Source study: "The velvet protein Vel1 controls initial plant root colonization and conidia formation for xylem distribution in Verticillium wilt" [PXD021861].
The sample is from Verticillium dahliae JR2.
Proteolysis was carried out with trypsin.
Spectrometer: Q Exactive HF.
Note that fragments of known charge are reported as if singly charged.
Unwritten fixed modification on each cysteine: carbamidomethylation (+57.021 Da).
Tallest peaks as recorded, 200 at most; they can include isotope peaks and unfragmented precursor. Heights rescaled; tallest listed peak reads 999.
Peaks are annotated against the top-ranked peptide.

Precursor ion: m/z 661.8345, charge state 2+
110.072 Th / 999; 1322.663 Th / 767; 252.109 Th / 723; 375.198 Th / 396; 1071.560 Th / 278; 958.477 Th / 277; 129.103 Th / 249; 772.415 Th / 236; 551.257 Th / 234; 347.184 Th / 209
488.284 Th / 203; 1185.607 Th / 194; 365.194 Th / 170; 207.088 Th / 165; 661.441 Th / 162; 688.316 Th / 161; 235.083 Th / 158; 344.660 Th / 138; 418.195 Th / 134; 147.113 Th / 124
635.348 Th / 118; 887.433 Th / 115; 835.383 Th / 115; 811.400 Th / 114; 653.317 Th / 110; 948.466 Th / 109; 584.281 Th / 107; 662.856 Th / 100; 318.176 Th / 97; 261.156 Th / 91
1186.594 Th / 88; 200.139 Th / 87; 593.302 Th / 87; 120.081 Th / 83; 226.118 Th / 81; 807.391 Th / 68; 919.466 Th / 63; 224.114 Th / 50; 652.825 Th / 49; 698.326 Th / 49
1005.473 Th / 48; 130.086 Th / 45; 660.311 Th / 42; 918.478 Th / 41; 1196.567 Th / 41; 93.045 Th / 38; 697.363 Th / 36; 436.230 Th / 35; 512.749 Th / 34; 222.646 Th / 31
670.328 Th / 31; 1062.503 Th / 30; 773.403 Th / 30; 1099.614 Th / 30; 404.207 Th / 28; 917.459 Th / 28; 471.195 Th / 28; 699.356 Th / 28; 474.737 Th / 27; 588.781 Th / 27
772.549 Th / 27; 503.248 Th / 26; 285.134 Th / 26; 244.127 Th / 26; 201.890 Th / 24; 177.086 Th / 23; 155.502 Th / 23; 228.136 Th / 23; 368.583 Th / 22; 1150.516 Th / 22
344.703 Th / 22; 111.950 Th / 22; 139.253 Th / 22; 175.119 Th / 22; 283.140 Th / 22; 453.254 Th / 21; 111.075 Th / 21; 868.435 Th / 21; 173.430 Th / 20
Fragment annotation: y1 147.113 | y2 261.156 | y3 318.176 | y4 375.198 | y5 488.284 | y6 635.348 | y7 772.415 | y8 887.433 | y9 958.477 | y10 1071.560 | y11 1185.607 | y11^2 593.302 | b2 252.109 | b3 365.194 | b4 436.230 | b5 551.257 | b6 688.316 | b6^2 344.660 | b7 835.383 | b7^2 418.195 | b8 948.466 | b8^2 474.737 | b9^2 503.248 | b10 1062.503 | b11^2 588.781 | y1-18 129.103 | y1-17 130.086 | y2-17 244.127 | b2-17 235.083 | b3-18 347.184 | a2 224.114 | a7 807.391 | parent-18^2 652.825 | parent-17^2 653.317 | parent 1322.663 | internal-NI-28 200.139 | internal-NI 228.136 | internal-HF 285.134 | internal-ADHF 471.195 | imm(H) 110.072 | imm(F) 120.081 | imm(H) isotope 111.075
Peptide call: HNIADHFIGGNK, almost certain, 99%
Formula: C58H87N19O17
Order taken from the database: none